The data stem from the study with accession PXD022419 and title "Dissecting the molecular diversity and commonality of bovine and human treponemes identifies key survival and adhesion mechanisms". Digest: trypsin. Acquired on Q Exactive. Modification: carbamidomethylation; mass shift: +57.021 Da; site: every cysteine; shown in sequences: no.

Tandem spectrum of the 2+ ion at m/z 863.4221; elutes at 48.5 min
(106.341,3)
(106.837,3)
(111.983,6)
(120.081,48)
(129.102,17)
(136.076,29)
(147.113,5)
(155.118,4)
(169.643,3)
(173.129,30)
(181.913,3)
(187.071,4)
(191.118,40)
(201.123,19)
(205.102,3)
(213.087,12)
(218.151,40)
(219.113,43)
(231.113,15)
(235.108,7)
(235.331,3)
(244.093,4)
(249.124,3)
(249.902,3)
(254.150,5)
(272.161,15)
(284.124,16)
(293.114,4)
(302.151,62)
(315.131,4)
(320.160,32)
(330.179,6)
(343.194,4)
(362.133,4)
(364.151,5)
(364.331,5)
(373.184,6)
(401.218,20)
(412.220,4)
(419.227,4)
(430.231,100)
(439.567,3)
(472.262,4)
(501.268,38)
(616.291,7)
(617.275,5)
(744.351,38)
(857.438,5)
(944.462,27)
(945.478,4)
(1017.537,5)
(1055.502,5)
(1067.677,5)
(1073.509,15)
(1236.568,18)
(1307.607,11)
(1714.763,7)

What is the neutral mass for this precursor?
1724.830 Da. Working: subtract the proton mass 1.00728 from the m/z, then multiply by 2.

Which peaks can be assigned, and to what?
{"147.113": "y(1)", "218.151": "y(2)", "430.231": "y(4)", "501.268": "y(5)", "616.291": "y(6)", "744.351": "y(8)", "857.438": "y(9)", "944.462": "y(10)", "1073.509": "y(11)", "1236.568": "y(12)", "1307.607": "y(13)", "219.113": "b(2)", "320.160": "b(3)", "419.227": "b(4)", "129.102": "y(1)-H2O", "201.123": "y(2)-NH3", "412.220": "y(4)-H2O", "1055.502": "y(11)-H2O", "302.151": "b(3)-H2O", "401.218": "b(4)-H2O", "472.262": "b(5)-H2O", "191.118": "a(2)", "187.071": "int(AD)", "213.087": "int(PD)", "231.113": "int(FT-H2O)", "235.108": "int(AY)", "244.093": "int(GAD)", "249.124": "int(FT)", "254.150": "int(TVA-H2O)", "272.161": "int(TVA)", "284.124": "int(DAP)", "293.114": "int(YE)", "315.131": "int(GADA)", "364.151": "int(AYE)", "120.081": "immonium F", "136.076": "immonium Y"}

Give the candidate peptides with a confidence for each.
AFTVAYESLGADAPDAK
Match probability: 0.99

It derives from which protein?
Glycoside hydrolase (TPE_1105, S6A3J0, Treponema pedis), residues 483 to 499.